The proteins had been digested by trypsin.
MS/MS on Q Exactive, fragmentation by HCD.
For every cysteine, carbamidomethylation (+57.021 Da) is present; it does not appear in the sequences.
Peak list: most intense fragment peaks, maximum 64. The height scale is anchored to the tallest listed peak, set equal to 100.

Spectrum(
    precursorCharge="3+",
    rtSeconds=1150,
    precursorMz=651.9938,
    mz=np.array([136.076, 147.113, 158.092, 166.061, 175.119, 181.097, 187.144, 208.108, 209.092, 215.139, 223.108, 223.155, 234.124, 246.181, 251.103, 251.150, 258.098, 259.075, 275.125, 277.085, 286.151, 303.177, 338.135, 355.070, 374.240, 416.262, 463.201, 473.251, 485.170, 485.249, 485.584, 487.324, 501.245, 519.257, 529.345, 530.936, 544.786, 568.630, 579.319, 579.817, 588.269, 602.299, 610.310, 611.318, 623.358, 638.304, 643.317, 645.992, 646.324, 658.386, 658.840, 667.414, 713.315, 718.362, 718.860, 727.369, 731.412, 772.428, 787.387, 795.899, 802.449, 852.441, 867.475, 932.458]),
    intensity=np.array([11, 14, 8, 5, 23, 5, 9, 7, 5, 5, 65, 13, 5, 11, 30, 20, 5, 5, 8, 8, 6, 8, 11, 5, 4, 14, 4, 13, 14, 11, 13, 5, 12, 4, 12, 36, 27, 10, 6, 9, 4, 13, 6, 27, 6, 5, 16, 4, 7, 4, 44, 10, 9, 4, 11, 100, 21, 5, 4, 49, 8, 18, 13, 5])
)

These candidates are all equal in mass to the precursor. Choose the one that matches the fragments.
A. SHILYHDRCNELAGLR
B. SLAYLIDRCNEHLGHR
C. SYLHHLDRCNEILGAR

C: SYLHHLDRCNEILGAR. Matched b and y ions stand at 9 for A, 1 for B and 17 for C.

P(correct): 0.99
Annotation:
y1: 175.119
y3: 303.177
y4: 416.262
y5: 529.345
y6: 658.386
y7: 772.428
y8: 932.458
y9^2: 544.786
y10^2: 602.299
y11^2: 658.840
y12^2: 727.369
y13^2: 795.899
y13^3: 530.936
y14^2: 852.441
y14^3: 568.630
b2: 251.103
b4: 501.245
b5: 638.304
b11^2: 713.315
y1-NH3: 158.092
y3-NH3: 286.151
y12-H2O^2: 718.362
y12-NH3^2: 718.860
y13-NH3^2: 787.387
a2: 223.108
a4: 473.251
a5: 610.310
p-H2O^3: 645.992
p-NH3^3: 646.324
internal LH-CO: 223.155
internal LH: 251.150
internal HH: 275.125
imm(Y): 136.076
Apparently also in the isolation window: QPEM(ox)APM(ox)LQVK, 2+, precursor 652.32. Ions: y1 147.113, y2 246.181, y3 374.240, y4 487.324, y6 731.412, y7 802.449